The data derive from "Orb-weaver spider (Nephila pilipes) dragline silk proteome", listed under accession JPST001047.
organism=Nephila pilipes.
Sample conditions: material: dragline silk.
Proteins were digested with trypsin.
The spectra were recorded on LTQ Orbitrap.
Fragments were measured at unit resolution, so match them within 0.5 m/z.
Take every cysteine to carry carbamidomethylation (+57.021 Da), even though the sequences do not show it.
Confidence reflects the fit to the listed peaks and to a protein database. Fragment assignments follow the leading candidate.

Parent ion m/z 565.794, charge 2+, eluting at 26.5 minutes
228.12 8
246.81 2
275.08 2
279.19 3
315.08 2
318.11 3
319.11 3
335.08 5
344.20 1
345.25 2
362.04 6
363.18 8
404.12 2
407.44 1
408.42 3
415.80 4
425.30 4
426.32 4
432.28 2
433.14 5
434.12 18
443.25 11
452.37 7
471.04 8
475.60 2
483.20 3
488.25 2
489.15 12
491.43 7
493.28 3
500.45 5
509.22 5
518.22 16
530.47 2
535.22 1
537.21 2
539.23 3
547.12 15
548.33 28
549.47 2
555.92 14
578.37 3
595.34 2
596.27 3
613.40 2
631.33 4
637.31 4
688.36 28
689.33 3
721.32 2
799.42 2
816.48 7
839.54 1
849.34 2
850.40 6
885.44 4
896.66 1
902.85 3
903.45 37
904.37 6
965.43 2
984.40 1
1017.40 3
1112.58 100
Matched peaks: y_3 +GAK at 275.08, y_5 +NE at 518.22, y_6 +I at 631.33, y_7 +G at 688.36, y_8 +Q at 816.48, y_9 +S at 903.45, y_9++ at 452.37, y_10 +N at 1017.40, y_10++ at 509.22, b_2 +IN at 228.12, b_3 +S at 315.08, b_4 +Q at 443.25, b_4-H2O at 425.30, b_5-NH3 at 483.20, b_6-H2O at 595.34, b_6-NH3 at 596.27, y_7 isotope at 689.33, y_9 isotope at 904.37
Peptide matches:
- INSQGINEGAK	firm
Chemical formula: C46H79N15O18
Calculated mass: 1129.5728 Da
Cleavages seen: 7 of 10
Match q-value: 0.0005
Taxon: Nephila pilipes
Observed mass: 1129.573 Da
Cleavage: one end was not made by the enzyme